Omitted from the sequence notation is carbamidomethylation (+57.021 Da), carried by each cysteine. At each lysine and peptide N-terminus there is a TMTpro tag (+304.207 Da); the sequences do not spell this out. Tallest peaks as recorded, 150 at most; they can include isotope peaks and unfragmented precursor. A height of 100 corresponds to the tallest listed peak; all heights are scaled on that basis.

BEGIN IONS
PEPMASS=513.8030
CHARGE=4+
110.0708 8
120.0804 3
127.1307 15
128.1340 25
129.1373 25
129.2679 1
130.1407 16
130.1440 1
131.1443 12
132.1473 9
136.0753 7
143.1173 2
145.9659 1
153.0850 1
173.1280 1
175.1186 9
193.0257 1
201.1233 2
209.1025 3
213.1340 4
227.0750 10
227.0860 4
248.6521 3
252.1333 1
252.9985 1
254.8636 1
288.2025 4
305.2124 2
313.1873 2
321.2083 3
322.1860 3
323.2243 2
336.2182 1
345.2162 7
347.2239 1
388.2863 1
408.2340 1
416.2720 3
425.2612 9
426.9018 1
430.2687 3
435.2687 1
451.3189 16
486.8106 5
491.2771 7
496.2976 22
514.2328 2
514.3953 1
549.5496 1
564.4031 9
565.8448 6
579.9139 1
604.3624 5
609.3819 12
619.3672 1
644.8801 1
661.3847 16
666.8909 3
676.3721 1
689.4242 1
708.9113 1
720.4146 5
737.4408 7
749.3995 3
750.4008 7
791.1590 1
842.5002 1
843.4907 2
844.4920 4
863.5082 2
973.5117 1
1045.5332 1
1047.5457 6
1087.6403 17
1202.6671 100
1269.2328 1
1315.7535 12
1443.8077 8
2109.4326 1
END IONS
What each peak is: immonium H at 110.0708; reporter at 127.1307; reporter at 128.1340; reporter at 129.1373; reporter at 130.1407; reporter at 130.1440; reporter at 131.1443; reporter at 132.1473; y1+ at 175.1186; int AH at 209.1025; y3++ at 213.1340; y4++ at 248.6521; y2+ at 288.2025; tag ion at 305.2124; int QIA at 313.1873; int IAH at 322.1860; b3++ at 345.2162; y3-NH3+ at 408.2340; y3+ at 425.2612; b5++ at 430.2687; int IAHL at 435.2687; b6++ at 486.8106; y4+ at 496.2976; y5+ at 609.3819; b3+ at 689.4242; y6-NH3+ at 720.4146; y6+ at 737.4408; b5-NH3+ at 842.5002; b7+ at 1087.6403; b8+ at 1202.6671; b9+ at 1315.7535; b10+ at 1443.8077
Ranked matches: {"RLDGLLDDLQIAHLR": "very strong, 99%"}
Monoisotopic mass: 2051.1812 Da
Share of listed intensity explained: 70%
Bond coverage: 11 of 14
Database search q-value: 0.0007
Precursor neutral mass: 2051.183 Da
Residues the ladder does not order: R1-D3, G4-L5

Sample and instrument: The peptides come from proteins digested with trypsin. Measurements were performed with Orbitrap Exploris 480 as the instrument. Peaks come from MaxQuant's processed lists, in which most multiply charged fragments are given as 1+.